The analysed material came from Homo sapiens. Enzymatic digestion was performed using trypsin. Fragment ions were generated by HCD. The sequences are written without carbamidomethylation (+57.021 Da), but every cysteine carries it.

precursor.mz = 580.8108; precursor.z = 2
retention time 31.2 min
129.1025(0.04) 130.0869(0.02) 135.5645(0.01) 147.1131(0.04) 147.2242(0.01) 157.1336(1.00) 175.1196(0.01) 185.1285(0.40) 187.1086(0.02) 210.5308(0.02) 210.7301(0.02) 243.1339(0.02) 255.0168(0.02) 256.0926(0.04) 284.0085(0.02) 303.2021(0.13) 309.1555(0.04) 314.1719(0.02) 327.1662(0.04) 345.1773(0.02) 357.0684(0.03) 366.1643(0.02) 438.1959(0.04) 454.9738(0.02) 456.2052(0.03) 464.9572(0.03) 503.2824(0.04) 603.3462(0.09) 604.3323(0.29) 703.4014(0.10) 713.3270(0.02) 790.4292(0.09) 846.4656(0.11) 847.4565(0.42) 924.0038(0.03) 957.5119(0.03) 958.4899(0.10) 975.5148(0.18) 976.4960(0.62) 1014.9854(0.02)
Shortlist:
1) AIEGSVTAQ(deam)GVK (high, 99%)
Calculated monoisotopic mass: 1159.6085 Da
Backbone bonds with an ion: 8 of 11
Protein: Chloride channel protein 2 (CLCN2, P51788)
Position in protein: 838-849
Precursor neutral mass: 1159.607 Da
Order taken from the database: A1-I2, A8-Q9, G10-V11
Peak annotations: {"y1-H2O": 129.10, "y1-NH3": 130.09, "y1": 147.11, "a2": 157.13, "b2": 185.13, "int(SV)": 187.11, "int(IE)": 243.13, "y3": 303.20, "b3": 314.17, "int(GSVT)": 345.18, "y5": 503.28, "y6": 604.33, "y7": 703.40, "y8": 790.43, "y9": 847.46, "y10-H2O": 958.49, "y10": 976.50}